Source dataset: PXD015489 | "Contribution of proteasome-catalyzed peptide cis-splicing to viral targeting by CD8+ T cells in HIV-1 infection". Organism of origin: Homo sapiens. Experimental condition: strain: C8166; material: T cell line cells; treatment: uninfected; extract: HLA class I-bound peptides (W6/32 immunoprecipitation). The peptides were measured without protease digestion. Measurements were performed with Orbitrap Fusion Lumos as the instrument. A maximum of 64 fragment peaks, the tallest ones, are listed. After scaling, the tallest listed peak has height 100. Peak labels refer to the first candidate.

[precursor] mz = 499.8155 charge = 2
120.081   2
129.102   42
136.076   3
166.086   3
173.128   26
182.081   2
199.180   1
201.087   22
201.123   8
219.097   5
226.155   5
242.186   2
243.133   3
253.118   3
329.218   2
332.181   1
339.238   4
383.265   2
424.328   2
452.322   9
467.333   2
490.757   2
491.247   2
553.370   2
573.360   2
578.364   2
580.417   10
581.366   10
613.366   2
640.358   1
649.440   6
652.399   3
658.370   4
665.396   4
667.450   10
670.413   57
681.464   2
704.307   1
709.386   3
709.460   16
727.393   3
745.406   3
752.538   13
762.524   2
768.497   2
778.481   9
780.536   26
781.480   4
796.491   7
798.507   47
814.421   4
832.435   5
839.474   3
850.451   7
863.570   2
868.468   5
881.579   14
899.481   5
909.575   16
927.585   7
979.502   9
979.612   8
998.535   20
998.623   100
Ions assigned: y2+ at 219.097; y3+ at 332.181; y5+ at 573.360; y6+ at 670.413; y7+ at 798.507; b2+ at 201.123; b3+ at 329.218; b6+ at 667.450; b7+ at 780.536; b8+ at 909.575; y2-H2O+ at 201.087; y6-H2O+ at 652.399; y7-NH3+ at 781.480; b6-H2O+ at 649.440; b7-H2O+ at 762.524; a2+ at 173.128; a7+ at 752.538; a8+ at 881.579; parent+ at 998.623; int. LKP at 339.238; int. PKLI at 452.322; int. LKPK at 467.333; int. PKLIE at 581.366
First choice: SLKPKLIEA
Reliability: 0.80
Lower-ranked matches: SLKPKLLEA (prob. 0.20)
The sequence fits with Ile and with Leu.
Neutral mass: 997.616 Da
Likely interfering peptide: EMRLKSSF, charge 2, m/z 499.26; its peaks: y1+ at 166.086; y2+ at 253.118; b5+ at 658.370; b6+ at 745.406; b7+ at 832.435; y7+ at 868.468